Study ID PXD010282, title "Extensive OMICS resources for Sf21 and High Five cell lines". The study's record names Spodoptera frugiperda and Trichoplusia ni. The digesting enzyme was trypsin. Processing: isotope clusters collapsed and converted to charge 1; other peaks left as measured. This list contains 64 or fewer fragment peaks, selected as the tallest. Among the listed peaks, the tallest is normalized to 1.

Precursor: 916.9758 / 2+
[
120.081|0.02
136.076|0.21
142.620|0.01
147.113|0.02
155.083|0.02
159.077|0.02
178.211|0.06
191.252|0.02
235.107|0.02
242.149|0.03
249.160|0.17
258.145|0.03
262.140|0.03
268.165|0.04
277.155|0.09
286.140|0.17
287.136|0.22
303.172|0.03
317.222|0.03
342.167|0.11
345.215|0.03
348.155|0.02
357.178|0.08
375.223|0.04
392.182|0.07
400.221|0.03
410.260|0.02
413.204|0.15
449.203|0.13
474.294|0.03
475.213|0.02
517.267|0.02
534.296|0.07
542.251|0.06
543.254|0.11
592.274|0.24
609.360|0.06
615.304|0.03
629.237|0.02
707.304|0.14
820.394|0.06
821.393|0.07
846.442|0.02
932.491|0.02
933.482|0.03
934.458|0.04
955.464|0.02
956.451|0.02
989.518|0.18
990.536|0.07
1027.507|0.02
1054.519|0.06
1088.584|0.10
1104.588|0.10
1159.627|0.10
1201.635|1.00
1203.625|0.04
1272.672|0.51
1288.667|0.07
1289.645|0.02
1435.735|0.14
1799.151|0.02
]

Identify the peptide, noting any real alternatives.
YLDGIAPGLLLDGC(+57.02)EVK (secure)

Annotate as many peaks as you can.
ion	m/z
y(5)+	592.274
immonium Y	136.076
int. LDG	286.140
a(2)+	249.160
y(6)+	707.304
b(4)+	449.203
b(2)+	277.155
int. DGIA	357.178
b(3)+	392.182
y(7)+	820.394
int. PGLLLD	609.360
y(3)+	375.223
int. PGL	268.165
y(8)+	933.482
b(6)-H2O+	615.304
int. GIA	242.149
y(1)+	147.113